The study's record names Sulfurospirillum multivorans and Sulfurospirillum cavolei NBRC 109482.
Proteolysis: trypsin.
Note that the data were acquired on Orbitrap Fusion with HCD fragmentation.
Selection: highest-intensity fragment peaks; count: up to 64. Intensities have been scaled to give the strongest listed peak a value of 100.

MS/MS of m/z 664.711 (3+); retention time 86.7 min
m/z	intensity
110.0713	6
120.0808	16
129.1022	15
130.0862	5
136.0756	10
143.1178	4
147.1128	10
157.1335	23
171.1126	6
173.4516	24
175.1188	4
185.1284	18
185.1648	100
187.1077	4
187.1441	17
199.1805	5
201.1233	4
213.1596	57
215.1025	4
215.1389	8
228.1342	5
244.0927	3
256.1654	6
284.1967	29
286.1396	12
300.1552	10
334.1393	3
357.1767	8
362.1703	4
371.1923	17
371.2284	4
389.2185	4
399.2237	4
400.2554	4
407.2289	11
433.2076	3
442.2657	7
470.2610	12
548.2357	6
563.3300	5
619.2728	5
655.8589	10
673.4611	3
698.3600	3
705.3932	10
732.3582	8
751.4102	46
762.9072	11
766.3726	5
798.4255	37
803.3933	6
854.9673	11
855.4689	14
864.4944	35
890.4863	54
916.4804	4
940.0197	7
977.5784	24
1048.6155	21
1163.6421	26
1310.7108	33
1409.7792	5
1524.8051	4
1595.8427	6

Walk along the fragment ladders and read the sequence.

Neutral mass 1991.111 Da (precursor m/z 664.711, 3+).

y series (read from the C-terminus; start 19.018, water plus a proton):
y1 147.1128: +128.0950 = K
y3 407.2289: +260.1161 = a gap that fits L/I + M(+15.99), or P + Y (order open)
y4 563.3300: +156.1011 = R
y6 751.4102: +188.0802 = a gap that fits G + M, or S + T (order open)
y7 864.4944: +113.0842 = L/I
y8 977.5784: +113.0840 = L/I
y9 1048.6155: +71.0371 = A
y10 1163.6421: +115.0266 = D
y11 1310.7108: +147.0687 = F
y12 1409.7792: +99.0684 = V
y13 1524.8051: +115.0259 = D
y14 1595.8427: +71.0376 = A
Mass difference, last y ion to MH+: 396.28 = a gap that this step does not resolve

b series read N-terminus first; origin at a proton (1.007):
b2 213.1596: +212.1523 = a gap that fits L/I + V (order open)
b3 284.1967: +71.0371 = A

Across the two ladders, b 284.1967 to the complement of y 1595.8427: 113.09 = L/I

What the steps support is (212.1523 Da)ALADVFDALL(188.0802 Da)R(260.1161 Da)K; they leave the rest open. Read L as L or I.

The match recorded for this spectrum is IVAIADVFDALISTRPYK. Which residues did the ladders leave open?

212.1523 Da is IV, whose residues add up to 212.152.
188.0802 Da is ST, whose residues add up to 188.080.
260.1161 Da is PY, whose residues add up to 260.116.
Its calculated mass is 1991.109 Da, and the precursor gives 1991.111.

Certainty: high
Fragment matches:
147.1128 → y1
407.2289 → y3
563.3300 → y4
751.4102 → y6
864.4944 → y7
977.5784 → y8
1048.6155 → y9
1163.6421 → y10
1310.7108 → y11
655.8589 → y11²⁺
1409.7792 → y12
705.3932 → y12²⁺
1524.8051 → y13
762.9072 → y13²⁺
1595.8427 → y14
798.4255 → y14²⁺
854.9673 → y15²⁺
890.4863 → y16²⁺
940.0197 → y17²⁺
213.1596 → b2
284.1967 → b3
129.1022 → y1-H2O
130.0862 → y1-NH3
389.2185 → y3-H2O
185.1648 → a2
143.1178 → int. VA-CO
157.1335 → int. AI-CO
171.1126 → int. VA
185.1284 → int. AI
187.1077 → int. DV-CO
201.1233 → int. IS
215.1025 → int. DV
256.1654 → int. AIA
286.1396 → int. ADV
300.1552 → int. IAD
334.1393 → int. FDA
362.1703 → int. DVF
371.1923 → int. AIAD
399.2237 → int. IADV
433.2076 → int. ADVF
120.0808 → imm(F)
136.0756 → imm(Y)
855.4689 → y15²⁺ M+1